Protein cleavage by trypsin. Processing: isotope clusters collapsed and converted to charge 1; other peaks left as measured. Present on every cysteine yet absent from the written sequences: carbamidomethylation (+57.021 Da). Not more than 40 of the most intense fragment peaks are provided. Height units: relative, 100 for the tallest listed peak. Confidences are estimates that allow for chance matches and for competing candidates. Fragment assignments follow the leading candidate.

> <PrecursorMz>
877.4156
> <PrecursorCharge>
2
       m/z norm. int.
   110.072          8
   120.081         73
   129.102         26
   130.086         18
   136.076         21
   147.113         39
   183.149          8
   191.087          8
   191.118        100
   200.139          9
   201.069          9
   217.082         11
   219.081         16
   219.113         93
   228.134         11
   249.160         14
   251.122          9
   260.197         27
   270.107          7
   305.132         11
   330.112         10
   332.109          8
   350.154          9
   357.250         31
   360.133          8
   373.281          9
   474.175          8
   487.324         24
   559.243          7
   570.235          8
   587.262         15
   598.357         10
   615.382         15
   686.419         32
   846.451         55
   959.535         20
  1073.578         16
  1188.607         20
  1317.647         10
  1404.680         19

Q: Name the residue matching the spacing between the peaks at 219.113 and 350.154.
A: The residue matching the gap of 131.041 is methionine (M), residue mass 131.040.

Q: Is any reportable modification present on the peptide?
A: No modification to report.

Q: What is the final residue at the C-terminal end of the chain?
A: Lysine (K).

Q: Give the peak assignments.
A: 120.08 is immonium F; 129.10 is y1-18; 130.09 is y1-17; 147.11 is y1; 191.09 is MS-28 internal; 191.12 is a2; 200.14 is NL-28 internal; 201.07 is MS-18 internal; 217.08 is SE internal; 219.08 is MS internal; 219.11 is b2; 228.13 is NL internal; 260.20 is y2; 332.11 is SED internal; 350.15 is b3; 360.13 is CAQ internal; 373.28 is y3; 474.18 is CAQN internal; 487.32 is y4; 598.36 is y5-17; 615.38 is y5; 686.42 is y6; 846.45 is y7; 959.54 is y8; 1073.58 is y9; 1188.61 is y10; 1317.65 is y11; 1404.68 is y12

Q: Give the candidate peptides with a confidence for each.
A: AFMSEDNLCAQNLLK (prob. 99%)